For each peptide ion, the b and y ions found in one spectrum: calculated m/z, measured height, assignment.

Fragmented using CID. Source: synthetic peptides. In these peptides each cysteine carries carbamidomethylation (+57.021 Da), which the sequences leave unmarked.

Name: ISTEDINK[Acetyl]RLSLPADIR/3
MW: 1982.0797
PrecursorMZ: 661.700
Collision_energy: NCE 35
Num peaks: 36
201.123 40 b(2)
286.164 130 y(5)++
288.203 200 y(2)
302.171 40 b(3)
342.706 40 y(6)++
386.222 20 y(7)++
403.230 40 y(3)
431.214 50 b(4)
442.764 40 y(8)++
472.240 30 b(8)++
474.267 40 y(4)
520.814 80 y(9)++
546.241 120 b(5)
550.291 150 b(9)++
571.320 879 y(5)
605.867 60 y(10)++
606.833 240 b(10)++
650.349 330 b(11)++
684.404 180 y(6)
706.891 100 b(12)++
719.430 170 y(12)++
755.417 20 b(13)++
771.436 180 y(7)
773.368 50 b(7)
776.944 430 y(13)++
790.936 50 b(14)++
841.465 290 y(14)++
848.449 100 b(15)++
884.520 340 y(8)
891.989 999 y(15)++
935.505 440 y(16)++
943.473 30 b(8)
1040.621 10 y(9)
1099.574 30 b(9)
1299.690 20 b(11)
1412.774 90 b(12)

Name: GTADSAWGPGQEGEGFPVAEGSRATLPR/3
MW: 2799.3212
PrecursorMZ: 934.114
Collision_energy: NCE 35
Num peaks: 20
429.251 10 y(8)++
486.303 10 y(4)
503.210 20 b(6)
529.291 20 y(10)++
627.352 90 y(12)++
689.289 50 b(7)
729.397 70 y(14)++
746.310 40 b(8)
822.429 90 y(16)++
886.950 80 y(17)++
950.979 30 y(18)++
979.490 30 y(19)++
1028.443 509 b(11)
1056.527 999 y(21)++
1057.575 350 y(10)
1149.567 420 y(22)++
1185.085 80 y(23)++
1228.601 40 y(24)++
1286.115 20 y(25)++
1547.640 10 b(16)

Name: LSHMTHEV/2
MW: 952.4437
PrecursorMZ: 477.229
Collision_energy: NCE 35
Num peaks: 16
201.123 20 b(2)
247.129 20 y(2)
338.182 70 b(3)
354.168 50 b(6)++
377.171 999 y(6)++
384.188 50 y(3)
418.690 629 b(7)++
420.687 230 y(7)++
469.223 539 b(4)
485.235 50 y(4)
570.270 10 b(5)
616.276 110 y(5)
707.329 70 b(6)
753.335 70 y(6)
836.372 10 b(7)
840.367 10 y(7)

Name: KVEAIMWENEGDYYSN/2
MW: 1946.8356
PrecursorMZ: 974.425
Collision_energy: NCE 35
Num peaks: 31
357.213 60 b(3)
383.156 160 y(3)
428.250 130 b(4)
541.334 659 b(5)
546.219 130 y(4)
551.273 20 b(9)++
615.795 30 b(10)++
644.306 70 b(11)++
661.246 30 y(5)
672.375 719 b(6)
701.819 60 b(12)++
718.268 150 y(6)
783.351 160 b(13)++
847.310 180 y(7)
858.454 999 b(7)
864.882 280 b(14)++
908.398 559 b(15)++
961.353 350 y(8)
987.497 370 b(8)
1090.396 629 y(9)
1101.540 210 b(9)
1230.582 460 b(10)
1276.475 769 y(10)
1287.604 100 b(11)
1402.631 340 b(12)
1407.516 709 y(11)
1520.600 120 y(12)
1565.694 450 b(13)
1591.637 70 y(13)
1720.680 70 y(14)
1728.757 350 b(14)